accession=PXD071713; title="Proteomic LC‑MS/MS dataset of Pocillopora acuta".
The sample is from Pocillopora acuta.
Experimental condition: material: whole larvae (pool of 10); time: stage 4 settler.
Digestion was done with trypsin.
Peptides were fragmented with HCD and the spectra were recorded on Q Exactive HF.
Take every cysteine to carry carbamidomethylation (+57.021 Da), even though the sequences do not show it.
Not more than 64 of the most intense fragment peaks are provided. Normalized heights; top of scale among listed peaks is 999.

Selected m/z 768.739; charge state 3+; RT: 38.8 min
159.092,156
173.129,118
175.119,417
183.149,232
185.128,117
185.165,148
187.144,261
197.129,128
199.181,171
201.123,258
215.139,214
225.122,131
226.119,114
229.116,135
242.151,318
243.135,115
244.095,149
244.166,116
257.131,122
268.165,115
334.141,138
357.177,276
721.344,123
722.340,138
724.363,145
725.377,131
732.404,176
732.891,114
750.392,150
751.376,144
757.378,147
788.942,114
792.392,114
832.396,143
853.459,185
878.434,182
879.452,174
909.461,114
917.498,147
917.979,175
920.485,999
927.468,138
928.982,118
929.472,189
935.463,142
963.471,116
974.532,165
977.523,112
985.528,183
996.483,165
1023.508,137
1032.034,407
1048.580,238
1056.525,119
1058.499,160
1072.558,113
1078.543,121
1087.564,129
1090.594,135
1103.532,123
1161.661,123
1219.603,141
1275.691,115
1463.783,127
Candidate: LQDLEELSTNLKPVSAIYDR (99%)
PTMs: none; Explained intensity: 52%; Cleavages seen: 12 of 19; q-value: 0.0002; From protein: Dystonin (pdam_00009389, A0A3M6TLA7); Location: 9162-9181; Precursor neutral mass: 2303.195 Da; Residues the ladder does not order: L1-Q2, S8-T9, P13-V14, S15-D19
Peak assignments: 175.119 (y1), 724.363 (y6), 920.485 (y8), 1048.580 (y9), 1161.661 (y10), 1275.691 (y11), 1463.783 (y13), 732.404 (y13^2+), 788.942 (y14^2+), 853.459 (y15^2+), 917.979 (y16^2+), 974.532 (y17^2+), 1032.034 (y18^2+), 242.151 (b2), 357.177 (b3), 909.461 (y16-NH3^2+), 1087.564 (y19-NH3^2+), 225.122 (b2-NH3), 732.891 (b13-NH3^2+), 917.498 (b17-H2O^2+), 173.129 (int LS-CO), 185.128 (int AI), 197.129 (int PV), 201.123 (int LS), 215.139 (int LE-CO), 243.135 (int LE), 244.095 (int QD)